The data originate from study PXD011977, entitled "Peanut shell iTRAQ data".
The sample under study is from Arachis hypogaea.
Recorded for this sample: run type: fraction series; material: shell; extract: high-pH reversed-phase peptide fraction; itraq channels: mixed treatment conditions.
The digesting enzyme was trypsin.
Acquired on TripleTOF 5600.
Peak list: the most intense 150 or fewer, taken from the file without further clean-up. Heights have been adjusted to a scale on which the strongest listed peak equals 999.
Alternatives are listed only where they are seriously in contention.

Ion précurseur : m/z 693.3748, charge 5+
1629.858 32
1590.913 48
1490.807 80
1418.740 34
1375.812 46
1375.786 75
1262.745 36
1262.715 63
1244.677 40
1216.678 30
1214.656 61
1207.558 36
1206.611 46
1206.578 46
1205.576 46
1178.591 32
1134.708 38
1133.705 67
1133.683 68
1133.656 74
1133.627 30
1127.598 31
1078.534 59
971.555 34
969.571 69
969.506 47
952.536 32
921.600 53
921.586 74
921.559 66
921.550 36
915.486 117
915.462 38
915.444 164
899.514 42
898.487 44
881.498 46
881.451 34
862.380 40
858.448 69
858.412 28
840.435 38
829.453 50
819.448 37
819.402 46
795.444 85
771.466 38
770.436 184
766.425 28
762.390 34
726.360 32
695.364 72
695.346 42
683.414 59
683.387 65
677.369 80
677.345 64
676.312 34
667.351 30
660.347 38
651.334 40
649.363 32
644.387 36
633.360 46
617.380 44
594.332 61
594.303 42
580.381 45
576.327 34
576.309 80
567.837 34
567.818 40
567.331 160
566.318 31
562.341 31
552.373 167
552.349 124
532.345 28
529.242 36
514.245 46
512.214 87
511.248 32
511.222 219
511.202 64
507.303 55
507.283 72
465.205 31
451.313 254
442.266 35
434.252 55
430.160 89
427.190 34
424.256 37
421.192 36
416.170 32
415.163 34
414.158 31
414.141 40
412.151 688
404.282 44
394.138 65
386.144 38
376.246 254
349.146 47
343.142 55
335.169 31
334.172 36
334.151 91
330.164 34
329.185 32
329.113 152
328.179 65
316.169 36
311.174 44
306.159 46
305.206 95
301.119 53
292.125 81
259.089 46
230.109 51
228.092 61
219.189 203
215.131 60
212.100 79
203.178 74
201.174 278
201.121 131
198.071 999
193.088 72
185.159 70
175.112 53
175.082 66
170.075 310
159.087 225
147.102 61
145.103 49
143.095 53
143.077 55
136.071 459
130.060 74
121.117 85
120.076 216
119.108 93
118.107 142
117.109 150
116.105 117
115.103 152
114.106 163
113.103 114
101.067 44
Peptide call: [iTRAQ8plex]-AMSTYGYQIVQTLIVDIEPDTNVK[iTRAQ8plex]R
Estimated probability: 99%
PTMs: an iTRAQ 8-plex tag on the N-terminus and an iTRAQ 8-plex tag on K24
Molecular formula: C140[13C]14H252N38[15N]2O47S
Theoretical neutral mass: 3461.8690 Da
Precursor mass error: -9.0 ppm
Stretches of unproven order: I9-V10, Q11-I14, P19-D20, T21-R25
Explained peaks: 113.103 is reporter, 114.106 is reporter, 115.103 is reporter, 116.105 is reporter, 117.109 is reporter, 118.107 is reporter, 119.108 is reporter, 121.117 is reporter, 376.246 is b1, 507.283 is b2, 566.318 is a3, 567.331 is y7++, 567.837 is y7++ M+1, 576.309 is b3-H2O, 594.332 is b3, 677.369 is b4-H2O, 695.364 is b4, 795.444 is y11++, 840.435 is b5-H2O, 858.448 is b5, 899.514 is y13-H2O++, 915.462 is b6, 921.586 is y5, 1078.534 is b7, 1133.656 is y7, 1178.591 is a8, 1206.578 is b8, 1244.677 is y8-H2O, 1262.715 is y8, 1375.786 is y9, 1418.740 is b10, 1490.807 is y10, 1629.858 is b12-H2O